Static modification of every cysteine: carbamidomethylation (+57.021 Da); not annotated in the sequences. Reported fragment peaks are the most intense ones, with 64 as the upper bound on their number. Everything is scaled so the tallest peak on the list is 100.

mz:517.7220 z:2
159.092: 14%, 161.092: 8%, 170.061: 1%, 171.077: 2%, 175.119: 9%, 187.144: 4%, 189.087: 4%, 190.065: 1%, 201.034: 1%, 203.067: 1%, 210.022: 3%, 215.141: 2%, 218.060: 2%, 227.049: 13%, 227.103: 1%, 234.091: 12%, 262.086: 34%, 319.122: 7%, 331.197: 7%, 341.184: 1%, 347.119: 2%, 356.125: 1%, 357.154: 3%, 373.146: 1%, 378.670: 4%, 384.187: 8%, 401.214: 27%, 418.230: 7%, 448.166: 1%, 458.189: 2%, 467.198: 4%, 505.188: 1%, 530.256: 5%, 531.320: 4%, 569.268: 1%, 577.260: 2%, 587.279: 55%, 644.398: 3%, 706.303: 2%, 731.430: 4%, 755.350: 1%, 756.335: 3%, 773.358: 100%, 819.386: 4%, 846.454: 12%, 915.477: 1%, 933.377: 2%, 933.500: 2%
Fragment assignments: 175.119: y1 +R, 401.214: y3 +PE, 530.256: y4 +E, 587.279: y5 +G, 773.358: y6 +W, 467.198: y7^2 +C, 262.086: b2 +TC, 448.166: b3 +W, 505.188: b4 +G, 384.187: y3-NH3, 569.268: y5-H2O, 755.350: y6-H2O, 756.335: y6-NH3, 378.670: y6-NH3^2, 458.189: y7-H2O^2, 234.091: a2, 227.103: int EP, 319.122: int CW-CO, 347.119: int CW, 159.092: immonium W
Likeliest peptide: TCWGEPER (99%)
Matched intensity: 75%; Cleavages seen: 6 of 7; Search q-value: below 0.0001; Protein: Acetate--CoA ligase (acs, A0A7C5L6U2); Protein positions: 475-482; Observed mass: 1033.429 Da; Stretches of unproven order: P6-E7

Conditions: Source species: Aquifex aeolicus. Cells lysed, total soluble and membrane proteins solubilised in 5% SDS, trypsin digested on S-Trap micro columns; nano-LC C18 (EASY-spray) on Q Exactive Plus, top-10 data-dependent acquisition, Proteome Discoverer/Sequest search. Conditions of this sample: strain: VF5; material: cells; medium: SME mineral medium with H2/CO2 and thiosulfate; time: late exponential phase; extract: soluble fraction. Protease used: trypsin. Fragmentation was done with HCD.